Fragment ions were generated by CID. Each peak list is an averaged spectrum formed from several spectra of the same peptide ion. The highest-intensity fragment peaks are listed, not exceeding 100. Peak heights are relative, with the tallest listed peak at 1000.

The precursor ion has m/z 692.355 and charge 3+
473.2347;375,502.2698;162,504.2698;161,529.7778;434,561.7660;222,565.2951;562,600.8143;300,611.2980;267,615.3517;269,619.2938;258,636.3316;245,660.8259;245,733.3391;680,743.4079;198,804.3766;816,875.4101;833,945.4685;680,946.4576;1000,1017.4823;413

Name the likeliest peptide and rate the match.
RFPTLQSDIAAAANDSLER
Probability correct: 0.99

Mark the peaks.
m/z 473.23: b8++
m/z 502.27: b4
m/z 504.27: y4
m/z 529.78: b9++
m/z 565.30: b10++
m/z 600.81: b11++
m/z 615.35: b5
m/z 619.29: y5
m/z 636.33: b12++
m/z 733.34: y6
m/z 743.41: b6
m/z 804.38: y7
m/z 875.41: y8
m/z 945.47: b8
m/z 1017.48: y10

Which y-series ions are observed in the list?
y4, y5, y6, y7, y8 and y10.